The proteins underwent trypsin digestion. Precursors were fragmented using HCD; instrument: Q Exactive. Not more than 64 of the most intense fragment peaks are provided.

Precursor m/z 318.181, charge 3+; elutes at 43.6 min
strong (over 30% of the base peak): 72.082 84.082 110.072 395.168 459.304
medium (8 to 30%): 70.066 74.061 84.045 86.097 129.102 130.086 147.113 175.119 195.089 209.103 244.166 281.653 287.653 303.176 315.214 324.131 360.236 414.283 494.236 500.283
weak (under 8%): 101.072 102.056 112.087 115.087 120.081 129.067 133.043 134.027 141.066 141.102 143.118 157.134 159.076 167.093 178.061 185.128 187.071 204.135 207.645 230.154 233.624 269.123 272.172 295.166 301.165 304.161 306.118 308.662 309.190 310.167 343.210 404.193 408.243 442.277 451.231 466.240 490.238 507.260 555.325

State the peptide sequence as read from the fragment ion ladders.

Precursor record: m/z 318.181 | charge 3+ | neutral mass 951.521 Da.

y ions: C-terminus first, starting mass water plus a proton (19.018):
y1 175.119: +156.101 = R
y2 360.236: +185.117 = K(+57.02)
y3 459.304: +99.068 = V
Remainder from the last y ion to MH+: 493.22 = a gap (residues unknown)

Reading the b ions from the N-terminus, with a proton (1.007) as the start:
b2 209.103: +208.096 = a gap that may be A + H (this step gives no order)
b3 324.131: +115.028 = D
b4 395.168: +71.037 = A
b5 494.236: +99.068 = V
How far from the last b ion to MH+ minus water? 440.28 = a gap (residues unknown)

Combined: [208.096 Da]DAVVK(cam)R. These steps give only the mass of each gap.

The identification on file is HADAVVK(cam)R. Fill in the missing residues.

- HA: calculated 208.096, observed 208.096
Whole peptide: calculated 951.525 Da, measured 951.521.

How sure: 0.90
Matched peaks: 72.082 [Imm-V] | 110.072 [Imm-H] | 395.168 [b4] | 459.304 [y3] | 175.119 [y1] | 360.236 [y2] | 494.236 [b5] | 324.131 [b3] | 209.103 [b2] | 442.277 [y3-NH3] | 112.087 [Imm-R-NH3] | 408.243 [y7^2] | 230.154 [y3^2] | 187.071 [int AD] | 466.240 [a5] | 306.118 [b3-H2O] | 159.076 [int AD-CO] | 343.210 [y2-NH3]